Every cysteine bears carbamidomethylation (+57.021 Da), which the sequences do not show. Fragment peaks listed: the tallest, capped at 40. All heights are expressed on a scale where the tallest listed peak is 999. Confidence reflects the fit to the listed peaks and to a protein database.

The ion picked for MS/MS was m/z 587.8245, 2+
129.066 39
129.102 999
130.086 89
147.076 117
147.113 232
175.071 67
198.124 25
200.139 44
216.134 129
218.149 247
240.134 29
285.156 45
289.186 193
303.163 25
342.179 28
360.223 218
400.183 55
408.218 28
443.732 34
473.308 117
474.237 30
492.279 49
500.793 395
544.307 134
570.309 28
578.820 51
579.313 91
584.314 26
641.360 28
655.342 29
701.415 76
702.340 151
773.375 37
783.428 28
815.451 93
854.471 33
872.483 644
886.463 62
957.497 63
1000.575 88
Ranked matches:
1) SSKGNDIIAAAK, very high
Modified residues: none | Explained intensity: 93% | Taxon: Homo sapiens | Order not fixed by the main ion series: G4-N5, D6-I7
Peaks accounted for: 129.102 (y1-H2O); 130.086 (y1-NH3); 147.076 (a2); 147.113 (y1); 175.071 (b2); 198.124 (int SK-H2O); 200.139 (y2-H2O); 216.134 (int SK); 218.149 (y2); 285.156 (b3-H2O); 289.186 (y3); 303.163 (b3); 342.179 (b4-H2O); 360.223 (y4); 400.183 (int GNDI); 408.218 (b8^2); 443.732 (b9^2); 473.308 (y5); 492.279 (y10-NH3^2); 500.793 (y10^2); 544.307 (y11^2); 578.820 (prec-H2O^2); 579.313 (prec-NH3^2); 701.415 (y7); 702.340 (b7); 854.471 (y9-H2O); 872.483 (y9); 886.463 (b9); 957.497 (b10); 1000.575 (y10)

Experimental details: In terms of species, the sample is from Homo sapiens. Fragmentation was done with HCD.